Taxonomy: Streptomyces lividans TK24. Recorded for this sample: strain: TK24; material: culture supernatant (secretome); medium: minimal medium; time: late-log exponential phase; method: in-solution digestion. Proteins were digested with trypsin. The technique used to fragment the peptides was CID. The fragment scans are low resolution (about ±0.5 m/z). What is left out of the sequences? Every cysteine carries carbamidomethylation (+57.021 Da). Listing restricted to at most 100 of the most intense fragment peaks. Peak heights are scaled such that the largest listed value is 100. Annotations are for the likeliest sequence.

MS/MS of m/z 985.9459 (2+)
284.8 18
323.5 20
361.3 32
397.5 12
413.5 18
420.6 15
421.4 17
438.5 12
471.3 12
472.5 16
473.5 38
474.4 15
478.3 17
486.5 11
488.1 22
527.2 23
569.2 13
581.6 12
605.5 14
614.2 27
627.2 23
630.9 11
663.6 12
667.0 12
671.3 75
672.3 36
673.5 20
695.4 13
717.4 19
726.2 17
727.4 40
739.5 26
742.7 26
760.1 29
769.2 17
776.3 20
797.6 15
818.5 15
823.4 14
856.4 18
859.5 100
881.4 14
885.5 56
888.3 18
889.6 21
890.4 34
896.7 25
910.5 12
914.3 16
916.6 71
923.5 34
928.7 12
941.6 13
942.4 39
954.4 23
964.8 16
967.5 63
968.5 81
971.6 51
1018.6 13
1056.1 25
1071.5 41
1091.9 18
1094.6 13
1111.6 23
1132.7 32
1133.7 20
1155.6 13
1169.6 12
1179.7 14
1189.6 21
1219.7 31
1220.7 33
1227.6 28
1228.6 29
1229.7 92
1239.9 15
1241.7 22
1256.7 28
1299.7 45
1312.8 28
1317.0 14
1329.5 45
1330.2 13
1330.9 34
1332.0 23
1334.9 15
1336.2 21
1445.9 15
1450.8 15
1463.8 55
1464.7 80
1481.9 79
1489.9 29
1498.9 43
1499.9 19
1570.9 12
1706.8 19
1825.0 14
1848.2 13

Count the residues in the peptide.
Its length is 19 residues.

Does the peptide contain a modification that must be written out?
No, nothing to report.

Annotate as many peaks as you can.
y(8) = 859.5, y(14) = 1481.9, y(9) = 916.6, b(15) = 1498.9, y(4) = 473.5, y(11) = 1132.7, y(12) = 1219.7, b(9) = 954.4, y(11) isotope = 1133.7, b(15) isotope = 1499.9, b(17)-NH3 = 1706.8, b(5)-H2O = 472.5, y(4) isotope = 474.4, y(13) = 1334.9, b(18) = 1825.0, b(11)-H2O = 1094.6

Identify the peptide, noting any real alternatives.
{"SSESVFDSDTGLDGTPQTK": "99%"}

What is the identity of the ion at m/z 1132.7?
m/z: 1132.7 | Ion: y(11) | Description: the last 11 residues (DTGLDGTPQTK), charge 1+

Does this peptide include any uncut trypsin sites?
No site was missed.